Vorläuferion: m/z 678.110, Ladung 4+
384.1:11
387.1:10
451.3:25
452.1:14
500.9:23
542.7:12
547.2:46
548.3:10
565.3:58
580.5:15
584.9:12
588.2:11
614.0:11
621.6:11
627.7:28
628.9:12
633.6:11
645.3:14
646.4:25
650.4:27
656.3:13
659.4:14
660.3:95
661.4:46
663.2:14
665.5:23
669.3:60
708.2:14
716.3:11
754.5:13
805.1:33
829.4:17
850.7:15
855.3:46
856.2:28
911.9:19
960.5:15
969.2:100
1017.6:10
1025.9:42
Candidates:
#1 (tmtpro)-NQILNLTTDNANILLQIDNAR, carrying a calcium ion in place of two protons (+37.947 Da) at an undetermined site, probability 90%
Protein match: Keratin, type I cytoskeletal 10 (KRT10, P13645) | Position in protein: 208-228 | Measured neutral mass: 2708.411 Da
Fragment assignments: 969.2 y17^2+, 660.3 b3, 547.2 b2, 855.3 y15^2+, 661.4 b3 13C, 1025.9 y18^2+, 805.1 y14^2+, 911.9 y16^2+, 829.4 y7, 754.5 y13^2+, 588.2 y5, 716.3 y6, 548.3 b2 13C

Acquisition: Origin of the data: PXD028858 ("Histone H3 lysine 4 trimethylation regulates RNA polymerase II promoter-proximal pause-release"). Species sampled: Mus musculus. Sample conditions: strain: E14 embryonic stem cells, DPY30-mAID; material: cells; extract: immunoprecipitate; mixed conditions: vehicle (DMSO) 0 h and auxin 8 h; anti-RNA polymerase II and IgG control pull-downs. The peptides come from proteins digested with trypsin. For these measurements the instrument was Orbitrap Fusion Lumos and fragmentation was done by CID. Fragment tolerance: 0.5 m/z.